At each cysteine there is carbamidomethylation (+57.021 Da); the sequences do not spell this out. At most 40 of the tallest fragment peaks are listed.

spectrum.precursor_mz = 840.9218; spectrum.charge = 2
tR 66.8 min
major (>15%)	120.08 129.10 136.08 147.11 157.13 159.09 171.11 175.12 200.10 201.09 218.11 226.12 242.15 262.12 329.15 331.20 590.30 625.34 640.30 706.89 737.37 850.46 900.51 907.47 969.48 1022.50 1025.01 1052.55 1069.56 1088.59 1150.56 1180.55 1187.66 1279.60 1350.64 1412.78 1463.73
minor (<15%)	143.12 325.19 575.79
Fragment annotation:
120.08,F immonium
143.12,a2
171.11,b2
200.10,y2-18
201.09,y2-17
218.11,y2
242.15,int IQ
325.19,b4
329.15,int QEA
331.20,y3
575.79,b11^2+
590.30,b6
640.30,b12^2+
737.37,b7
850.46,b8
907.47,b9
1022.50,b10
1150.56,b11
1279.60,b12
1350.64,b13
1463.73,b14
Candidate: AVGPHQFLGDQEAIQA
Match probability: 0.99
Chemical formula: C74H113N21O24
Theoretical neutral mass: 1679.8267 Da
Share of listed intensity explained: 61%
Bonds covered: 11 of 15
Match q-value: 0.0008
Source protein: Bisphosphoglycerate mutase (BPGM, P07738)
Protein's organism: Homo sapiens
Peptide ends: one end was not made by the enzyme

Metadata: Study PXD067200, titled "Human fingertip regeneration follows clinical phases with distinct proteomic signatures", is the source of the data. Source organism: Homo sapiens. Experimental condition: material: wound fluid; clinical group: fingertip amputation wound; treatment: silicone finger cap. Digestion protease: trypsin. Spectra were acquired on Q Exactive HF.